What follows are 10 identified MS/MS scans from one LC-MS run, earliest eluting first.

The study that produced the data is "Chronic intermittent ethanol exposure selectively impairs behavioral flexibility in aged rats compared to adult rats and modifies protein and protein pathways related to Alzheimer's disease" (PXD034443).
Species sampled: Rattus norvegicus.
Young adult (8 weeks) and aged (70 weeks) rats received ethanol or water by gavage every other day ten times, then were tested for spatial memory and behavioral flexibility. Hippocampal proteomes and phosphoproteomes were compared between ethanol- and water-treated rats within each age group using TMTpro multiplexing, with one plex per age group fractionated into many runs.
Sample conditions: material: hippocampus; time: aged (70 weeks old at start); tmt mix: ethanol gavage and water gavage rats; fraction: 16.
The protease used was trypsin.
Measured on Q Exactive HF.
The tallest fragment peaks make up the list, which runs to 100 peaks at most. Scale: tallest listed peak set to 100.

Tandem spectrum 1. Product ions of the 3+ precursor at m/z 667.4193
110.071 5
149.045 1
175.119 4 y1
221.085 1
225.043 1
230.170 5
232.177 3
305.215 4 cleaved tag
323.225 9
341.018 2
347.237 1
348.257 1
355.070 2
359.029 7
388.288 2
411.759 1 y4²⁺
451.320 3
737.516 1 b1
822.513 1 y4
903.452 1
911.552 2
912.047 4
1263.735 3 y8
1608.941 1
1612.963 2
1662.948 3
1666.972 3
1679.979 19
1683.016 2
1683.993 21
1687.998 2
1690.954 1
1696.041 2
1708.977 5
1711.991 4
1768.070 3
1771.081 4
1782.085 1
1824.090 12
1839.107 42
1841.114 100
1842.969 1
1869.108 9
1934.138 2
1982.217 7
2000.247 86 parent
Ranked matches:
* [+304.2071]-K[+304.2071]AQLEQSK[+304.2071]R: 0.90
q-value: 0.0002

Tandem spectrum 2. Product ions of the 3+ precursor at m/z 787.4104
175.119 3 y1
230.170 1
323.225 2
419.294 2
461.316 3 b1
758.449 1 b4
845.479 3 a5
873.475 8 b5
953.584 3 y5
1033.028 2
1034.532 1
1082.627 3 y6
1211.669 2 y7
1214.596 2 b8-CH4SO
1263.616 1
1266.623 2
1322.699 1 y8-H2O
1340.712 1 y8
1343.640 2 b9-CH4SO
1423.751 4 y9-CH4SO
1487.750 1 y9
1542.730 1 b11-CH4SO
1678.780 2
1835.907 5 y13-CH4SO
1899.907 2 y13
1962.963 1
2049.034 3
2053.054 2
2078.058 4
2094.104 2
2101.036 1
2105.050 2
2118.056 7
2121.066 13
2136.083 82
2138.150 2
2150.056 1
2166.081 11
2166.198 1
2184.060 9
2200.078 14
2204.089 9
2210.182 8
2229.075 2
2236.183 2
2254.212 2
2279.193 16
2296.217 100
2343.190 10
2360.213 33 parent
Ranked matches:
* [+304.2071]-RPAEDM[+15.9949]EEEQAFK[+304.2071]R: 0.90
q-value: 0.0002

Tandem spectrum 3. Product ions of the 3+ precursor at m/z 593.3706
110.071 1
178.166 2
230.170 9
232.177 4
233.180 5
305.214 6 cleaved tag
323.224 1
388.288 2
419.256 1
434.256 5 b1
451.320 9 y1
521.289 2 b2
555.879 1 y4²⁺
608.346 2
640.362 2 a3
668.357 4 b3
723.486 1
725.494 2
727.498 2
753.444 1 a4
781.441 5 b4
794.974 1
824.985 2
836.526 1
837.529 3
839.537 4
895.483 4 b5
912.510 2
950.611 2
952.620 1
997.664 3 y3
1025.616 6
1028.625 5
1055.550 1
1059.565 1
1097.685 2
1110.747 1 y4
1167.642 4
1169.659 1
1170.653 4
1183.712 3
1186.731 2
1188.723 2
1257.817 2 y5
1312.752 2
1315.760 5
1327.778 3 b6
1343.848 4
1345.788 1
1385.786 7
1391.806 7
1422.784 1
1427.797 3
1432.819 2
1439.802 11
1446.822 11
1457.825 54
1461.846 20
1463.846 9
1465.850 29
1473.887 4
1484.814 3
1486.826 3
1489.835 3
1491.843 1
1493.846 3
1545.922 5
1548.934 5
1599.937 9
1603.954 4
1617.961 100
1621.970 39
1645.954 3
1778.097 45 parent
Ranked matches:
* [+304.2071]-ESFLNK[+304.2071]K[+304.2071]: 0.90
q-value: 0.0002

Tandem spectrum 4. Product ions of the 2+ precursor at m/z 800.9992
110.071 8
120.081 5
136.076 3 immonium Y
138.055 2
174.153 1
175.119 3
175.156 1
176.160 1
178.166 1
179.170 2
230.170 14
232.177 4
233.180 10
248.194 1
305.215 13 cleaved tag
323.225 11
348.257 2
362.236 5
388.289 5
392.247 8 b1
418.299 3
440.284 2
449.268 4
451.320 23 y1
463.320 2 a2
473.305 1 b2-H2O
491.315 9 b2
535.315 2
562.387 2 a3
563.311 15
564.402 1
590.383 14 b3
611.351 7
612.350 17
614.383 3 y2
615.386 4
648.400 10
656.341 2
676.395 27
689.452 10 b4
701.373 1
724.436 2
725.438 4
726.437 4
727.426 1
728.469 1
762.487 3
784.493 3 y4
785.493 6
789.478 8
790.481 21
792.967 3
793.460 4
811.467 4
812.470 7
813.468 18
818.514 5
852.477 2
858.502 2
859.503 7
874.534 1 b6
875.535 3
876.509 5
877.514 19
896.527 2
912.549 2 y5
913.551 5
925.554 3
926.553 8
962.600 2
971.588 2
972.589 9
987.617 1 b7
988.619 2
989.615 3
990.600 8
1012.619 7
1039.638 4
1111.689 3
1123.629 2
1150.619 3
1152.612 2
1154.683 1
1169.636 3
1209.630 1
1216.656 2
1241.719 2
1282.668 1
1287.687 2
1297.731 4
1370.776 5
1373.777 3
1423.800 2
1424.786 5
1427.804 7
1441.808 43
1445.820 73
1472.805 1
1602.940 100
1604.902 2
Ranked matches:
* [+304.2071]-SVVVQGLYK[+304.2071]: 0.90
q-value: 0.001

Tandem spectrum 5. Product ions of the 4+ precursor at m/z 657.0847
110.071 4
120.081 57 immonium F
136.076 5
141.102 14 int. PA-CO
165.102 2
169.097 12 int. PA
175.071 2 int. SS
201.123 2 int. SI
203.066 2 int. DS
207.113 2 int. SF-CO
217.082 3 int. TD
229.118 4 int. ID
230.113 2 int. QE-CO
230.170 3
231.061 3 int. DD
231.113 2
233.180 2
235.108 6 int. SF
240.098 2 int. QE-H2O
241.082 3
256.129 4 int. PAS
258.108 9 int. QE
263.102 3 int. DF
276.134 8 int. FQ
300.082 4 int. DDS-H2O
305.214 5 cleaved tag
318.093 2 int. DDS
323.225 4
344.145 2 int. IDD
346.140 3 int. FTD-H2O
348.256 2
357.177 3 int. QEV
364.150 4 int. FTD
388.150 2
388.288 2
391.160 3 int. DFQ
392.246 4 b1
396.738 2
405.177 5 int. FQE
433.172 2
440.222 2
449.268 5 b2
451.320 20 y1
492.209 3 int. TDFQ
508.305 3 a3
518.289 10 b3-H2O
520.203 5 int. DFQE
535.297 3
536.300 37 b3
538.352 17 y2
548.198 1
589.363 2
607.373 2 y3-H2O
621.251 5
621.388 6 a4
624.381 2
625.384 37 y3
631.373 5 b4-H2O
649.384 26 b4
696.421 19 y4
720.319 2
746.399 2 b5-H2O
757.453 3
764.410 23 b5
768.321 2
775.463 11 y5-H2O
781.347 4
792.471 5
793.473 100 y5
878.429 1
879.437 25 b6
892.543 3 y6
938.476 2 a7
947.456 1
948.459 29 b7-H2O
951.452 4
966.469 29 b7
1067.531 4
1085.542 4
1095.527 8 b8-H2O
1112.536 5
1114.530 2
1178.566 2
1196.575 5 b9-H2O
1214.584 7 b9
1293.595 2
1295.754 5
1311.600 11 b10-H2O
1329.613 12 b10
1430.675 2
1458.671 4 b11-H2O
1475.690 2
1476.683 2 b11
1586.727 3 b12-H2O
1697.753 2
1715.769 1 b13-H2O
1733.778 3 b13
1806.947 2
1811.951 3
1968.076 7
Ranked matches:
* [+304.2071]-SGSIDDSFTDFQEVPASSK[+304.2071]: 0.99
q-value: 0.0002

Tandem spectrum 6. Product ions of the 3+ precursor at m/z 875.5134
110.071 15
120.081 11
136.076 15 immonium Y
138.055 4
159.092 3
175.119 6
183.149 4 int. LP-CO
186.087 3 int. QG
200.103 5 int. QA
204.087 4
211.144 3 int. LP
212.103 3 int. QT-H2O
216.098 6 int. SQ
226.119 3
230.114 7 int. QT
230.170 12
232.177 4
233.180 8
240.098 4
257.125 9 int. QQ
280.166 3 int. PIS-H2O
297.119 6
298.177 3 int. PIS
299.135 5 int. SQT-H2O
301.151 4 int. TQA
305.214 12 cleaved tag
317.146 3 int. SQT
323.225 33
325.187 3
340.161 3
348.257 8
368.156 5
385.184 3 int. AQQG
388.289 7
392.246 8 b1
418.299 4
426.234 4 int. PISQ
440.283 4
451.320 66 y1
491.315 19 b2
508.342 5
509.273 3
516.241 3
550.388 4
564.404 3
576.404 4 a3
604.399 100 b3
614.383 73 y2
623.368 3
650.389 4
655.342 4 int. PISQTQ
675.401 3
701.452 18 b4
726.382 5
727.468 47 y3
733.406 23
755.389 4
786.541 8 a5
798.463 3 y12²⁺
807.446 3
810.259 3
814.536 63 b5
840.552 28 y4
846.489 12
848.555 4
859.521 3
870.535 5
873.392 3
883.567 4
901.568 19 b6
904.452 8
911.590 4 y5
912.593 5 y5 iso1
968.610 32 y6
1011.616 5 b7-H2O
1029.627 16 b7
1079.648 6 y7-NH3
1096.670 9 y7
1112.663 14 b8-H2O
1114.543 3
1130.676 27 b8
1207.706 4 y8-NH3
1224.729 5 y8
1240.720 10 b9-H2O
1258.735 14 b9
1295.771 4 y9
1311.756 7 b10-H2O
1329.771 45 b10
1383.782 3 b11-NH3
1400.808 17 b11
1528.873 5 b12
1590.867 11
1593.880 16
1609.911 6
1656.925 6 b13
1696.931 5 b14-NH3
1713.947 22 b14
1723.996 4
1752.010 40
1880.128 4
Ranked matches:
* [+304.2071]-SVLPISQTQAAQQGALLYK[+304.2071]: 0.99
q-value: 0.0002

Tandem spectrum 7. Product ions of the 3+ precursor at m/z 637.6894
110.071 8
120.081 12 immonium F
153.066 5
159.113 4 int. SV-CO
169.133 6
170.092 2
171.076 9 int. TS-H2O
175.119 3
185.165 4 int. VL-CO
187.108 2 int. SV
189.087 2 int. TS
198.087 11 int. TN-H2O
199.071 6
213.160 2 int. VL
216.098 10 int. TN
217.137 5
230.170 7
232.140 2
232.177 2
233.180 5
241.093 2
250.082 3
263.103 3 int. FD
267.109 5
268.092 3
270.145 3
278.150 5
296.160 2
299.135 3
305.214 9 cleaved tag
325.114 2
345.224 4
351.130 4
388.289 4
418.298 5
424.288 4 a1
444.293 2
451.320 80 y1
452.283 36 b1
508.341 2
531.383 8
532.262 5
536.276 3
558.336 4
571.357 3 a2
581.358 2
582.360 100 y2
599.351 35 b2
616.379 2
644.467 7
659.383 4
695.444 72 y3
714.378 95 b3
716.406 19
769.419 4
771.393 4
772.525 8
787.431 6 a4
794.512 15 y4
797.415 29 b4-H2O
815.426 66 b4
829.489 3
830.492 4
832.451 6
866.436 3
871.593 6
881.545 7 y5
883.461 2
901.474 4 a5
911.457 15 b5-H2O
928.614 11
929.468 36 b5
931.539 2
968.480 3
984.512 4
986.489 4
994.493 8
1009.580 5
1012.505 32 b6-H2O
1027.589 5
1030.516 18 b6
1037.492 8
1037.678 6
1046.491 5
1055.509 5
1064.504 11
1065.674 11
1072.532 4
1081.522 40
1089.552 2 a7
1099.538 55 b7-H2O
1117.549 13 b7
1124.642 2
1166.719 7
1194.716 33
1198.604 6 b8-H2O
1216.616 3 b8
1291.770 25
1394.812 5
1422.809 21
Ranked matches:
* [+304.2071]-FFDTNTSVLMK[+304.2071]: 0.99
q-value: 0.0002

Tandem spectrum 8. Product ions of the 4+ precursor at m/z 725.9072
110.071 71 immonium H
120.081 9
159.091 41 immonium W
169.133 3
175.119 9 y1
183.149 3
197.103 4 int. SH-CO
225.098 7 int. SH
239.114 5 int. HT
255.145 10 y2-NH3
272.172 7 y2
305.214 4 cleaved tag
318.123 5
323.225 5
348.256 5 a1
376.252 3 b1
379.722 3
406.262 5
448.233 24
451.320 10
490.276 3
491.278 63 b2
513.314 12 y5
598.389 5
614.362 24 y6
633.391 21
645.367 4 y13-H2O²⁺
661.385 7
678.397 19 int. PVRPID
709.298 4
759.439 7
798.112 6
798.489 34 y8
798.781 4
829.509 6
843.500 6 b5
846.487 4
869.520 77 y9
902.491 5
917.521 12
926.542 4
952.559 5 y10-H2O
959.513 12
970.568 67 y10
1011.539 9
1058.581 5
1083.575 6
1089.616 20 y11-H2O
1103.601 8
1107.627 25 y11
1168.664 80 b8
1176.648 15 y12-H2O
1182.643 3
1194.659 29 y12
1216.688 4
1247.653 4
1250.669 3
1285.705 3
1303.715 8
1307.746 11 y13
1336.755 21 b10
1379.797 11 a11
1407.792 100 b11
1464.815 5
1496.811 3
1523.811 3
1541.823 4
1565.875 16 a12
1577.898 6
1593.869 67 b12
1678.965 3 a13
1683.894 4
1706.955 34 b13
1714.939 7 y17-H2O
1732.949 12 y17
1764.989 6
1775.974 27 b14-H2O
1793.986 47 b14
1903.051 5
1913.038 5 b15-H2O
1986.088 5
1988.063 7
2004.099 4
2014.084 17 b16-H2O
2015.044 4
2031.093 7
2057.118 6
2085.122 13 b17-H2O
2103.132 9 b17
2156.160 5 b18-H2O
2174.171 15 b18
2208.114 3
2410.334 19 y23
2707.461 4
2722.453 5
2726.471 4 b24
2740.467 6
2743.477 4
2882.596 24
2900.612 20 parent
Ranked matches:
* [+304.2071]-ADPVRPIDPAAWLSHTAALTGALPR: 0.99
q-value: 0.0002

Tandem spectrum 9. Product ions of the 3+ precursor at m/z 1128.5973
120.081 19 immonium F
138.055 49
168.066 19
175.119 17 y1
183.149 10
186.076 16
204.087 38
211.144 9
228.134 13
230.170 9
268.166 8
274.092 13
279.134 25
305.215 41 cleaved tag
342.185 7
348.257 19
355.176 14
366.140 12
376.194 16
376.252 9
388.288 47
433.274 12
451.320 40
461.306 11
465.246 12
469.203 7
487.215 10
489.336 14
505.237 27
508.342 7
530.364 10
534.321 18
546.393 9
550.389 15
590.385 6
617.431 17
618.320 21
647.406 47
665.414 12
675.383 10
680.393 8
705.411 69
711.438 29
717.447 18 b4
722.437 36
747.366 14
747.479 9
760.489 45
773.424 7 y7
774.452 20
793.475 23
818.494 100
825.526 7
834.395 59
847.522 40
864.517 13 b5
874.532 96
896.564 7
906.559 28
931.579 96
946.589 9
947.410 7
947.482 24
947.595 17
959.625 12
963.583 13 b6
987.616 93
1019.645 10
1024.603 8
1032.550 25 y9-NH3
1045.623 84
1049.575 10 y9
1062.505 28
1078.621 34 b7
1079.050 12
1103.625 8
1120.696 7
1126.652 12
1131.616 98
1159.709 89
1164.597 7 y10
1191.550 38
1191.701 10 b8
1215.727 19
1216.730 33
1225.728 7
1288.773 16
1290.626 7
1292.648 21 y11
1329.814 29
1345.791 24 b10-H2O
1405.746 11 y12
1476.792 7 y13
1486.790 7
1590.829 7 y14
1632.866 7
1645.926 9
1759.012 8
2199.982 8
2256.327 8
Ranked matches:
* [+304.2071]-GLLEFVDITATNNTNAIQDYLQQLTGAR: 0.90
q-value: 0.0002

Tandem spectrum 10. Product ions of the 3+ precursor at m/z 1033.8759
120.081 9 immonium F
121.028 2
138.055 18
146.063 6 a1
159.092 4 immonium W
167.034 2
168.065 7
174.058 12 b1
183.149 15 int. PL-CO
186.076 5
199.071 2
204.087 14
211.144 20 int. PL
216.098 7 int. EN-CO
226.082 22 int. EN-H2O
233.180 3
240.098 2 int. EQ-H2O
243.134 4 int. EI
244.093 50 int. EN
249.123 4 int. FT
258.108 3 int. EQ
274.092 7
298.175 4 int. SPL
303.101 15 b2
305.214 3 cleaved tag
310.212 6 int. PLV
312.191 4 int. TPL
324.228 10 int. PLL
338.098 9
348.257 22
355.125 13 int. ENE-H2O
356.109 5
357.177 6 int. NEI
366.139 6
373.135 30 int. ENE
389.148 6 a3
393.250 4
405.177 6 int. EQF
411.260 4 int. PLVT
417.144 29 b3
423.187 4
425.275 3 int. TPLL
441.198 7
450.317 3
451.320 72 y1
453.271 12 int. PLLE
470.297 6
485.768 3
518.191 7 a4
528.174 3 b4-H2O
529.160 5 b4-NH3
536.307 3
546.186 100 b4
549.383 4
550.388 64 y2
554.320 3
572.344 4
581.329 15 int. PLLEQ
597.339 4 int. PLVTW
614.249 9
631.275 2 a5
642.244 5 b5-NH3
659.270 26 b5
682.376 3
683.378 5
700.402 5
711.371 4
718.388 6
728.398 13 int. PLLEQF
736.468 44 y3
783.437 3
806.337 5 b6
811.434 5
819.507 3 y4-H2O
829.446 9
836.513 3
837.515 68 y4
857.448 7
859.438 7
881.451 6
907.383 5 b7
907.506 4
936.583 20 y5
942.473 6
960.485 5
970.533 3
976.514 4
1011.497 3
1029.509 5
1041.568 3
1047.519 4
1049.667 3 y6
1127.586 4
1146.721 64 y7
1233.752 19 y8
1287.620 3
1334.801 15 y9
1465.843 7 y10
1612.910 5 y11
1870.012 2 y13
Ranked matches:
* [+42.0106]-MENEIFTPLLEQFMTSPLVTWVK[+304.2071]: 0.99
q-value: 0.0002